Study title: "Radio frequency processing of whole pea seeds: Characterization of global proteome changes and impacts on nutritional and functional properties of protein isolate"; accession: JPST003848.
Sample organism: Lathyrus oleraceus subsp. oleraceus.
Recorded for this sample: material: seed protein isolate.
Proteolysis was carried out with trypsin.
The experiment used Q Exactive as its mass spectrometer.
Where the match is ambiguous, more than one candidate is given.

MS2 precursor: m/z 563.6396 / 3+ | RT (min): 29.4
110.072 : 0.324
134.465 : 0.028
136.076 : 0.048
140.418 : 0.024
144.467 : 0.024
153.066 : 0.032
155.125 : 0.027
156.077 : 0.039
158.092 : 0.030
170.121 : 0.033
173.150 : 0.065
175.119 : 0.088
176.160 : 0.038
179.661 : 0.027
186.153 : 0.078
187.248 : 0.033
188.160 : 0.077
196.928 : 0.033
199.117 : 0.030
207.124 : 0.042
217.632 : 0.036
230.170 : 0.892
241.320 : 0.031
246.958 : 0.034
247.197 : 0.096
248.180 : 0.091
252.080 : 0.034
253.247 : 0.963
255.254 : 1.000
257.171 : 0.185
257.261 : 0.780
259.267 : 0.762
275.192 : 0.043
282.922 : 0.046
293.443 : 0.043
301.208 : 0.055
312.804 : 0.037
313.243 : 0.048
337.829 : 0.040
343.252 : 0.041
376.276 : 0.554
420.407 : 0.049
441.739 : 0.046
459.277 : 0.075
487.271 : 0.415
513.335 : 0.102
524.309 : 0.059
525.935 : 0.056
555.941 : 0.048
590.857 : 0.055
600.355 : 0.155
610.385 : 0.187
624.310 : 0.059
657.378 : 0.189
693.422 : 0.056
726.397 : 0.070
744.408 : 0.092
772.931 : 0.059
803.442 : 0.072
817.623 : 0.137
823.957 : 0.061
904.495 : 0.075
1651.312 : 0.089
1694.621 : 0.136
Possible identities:
1. [TMT6plex]-AGEIGSSTM[Oxidation]PHK[TMT6plex]: 0.99
Modified residues: a TMT 6/10/11-plex tag on the N-terminus, oxidation on M9 and a TMT 6/10/11-plex tag on K12 | Elemental formula: C66[13C]8H123N17[15N]2O23S | Precursor mass error: +0.0 ppm | Intensity explained: 36% | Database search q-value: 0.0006 | Protein: Adenylosuccinate lyase (KIW84_062847, A0A9D5A6E1) | Taxon: Pisum sativum
Fragment ions:
110.072 : 0.324 [H immonium]
134.465 : 0.028 [none]
136.076 : 0.048 [none]
140.418 : 0.024 [none]
144.467 : 0.024 [none]
153.066 : 0.032 [none]
155.125 : 0.027 [none]
156.077 : 0.039 [none]
158.092 : 0.030 [none]
170.121 : 0.033 [none]
173.150 : 0.065 [none]
175.119 : 0.088 [none]
176.160 : 0.038 [none]
179.661 : 0.027 [none]
186.153 : 0.078 [none]
187.248 : 0.033 [none]
188.160 : 0.077 [none]
196.928 : 0.033 [none]
199.117 : 0.030 [none]
207.124 : 0.042 [none]
217.632 : 0.036 [none]
230.170 : 0.892 [cleaved tag]
241.320 : 0.031 [none]
246.958 : 0.034 [none]
247.197 : 0.096 [none]
248.180 : 0.091 [none]
252.080 : 0.034 [none]
253.247 : 0.963 [none]
255.254 : 1.000 [none]
257.171 : 0.185 [y2(2+)]
257.261 : 0.780 [none]
259.267 : 0.762 [none]
275.192 : 0.043 [none]
282.922 : 0.046 [none]
293.443 : 0.043 [none]
301.208 : 0.055 [b1]
312.804 : 0.037 [none]
313.243 : 0.048 [none]
337.829 : 0.040 [none]
343.252 : 0.041 [none]
376.276 : 0.554 [y1]
420.407 : 0.049 [none]
441.739 : 0.046 [none]
459.277 : 0.075 [a3]
487.271 : 0.415 [b3]
513.335 : 0.102 [y2]
524.309 : 0.059 [none]
525.935 : 0.056 [none]
555.941 : 0.048 [none]
590.857 : 0.055 [none]
600.355 : 0.155 [b4]
610.385 : 0.187 [y3]
624.310 : 0.059 [none]
657.378 : 0.189 [b5]
693.422 : 0.056 [y4-64]
726.397 : 0.070 [b6-18]
744.408 : 0.092 [b6]
772.931 : 0.059 [none]
803.442 : 0.072 [none]
817.623 : 0.137 [none]
823.957 : 0.061 [none]
904.495 : 0.075 [none]
1651.312 : 0.089 [none]
1694.621 : 0.136 [none]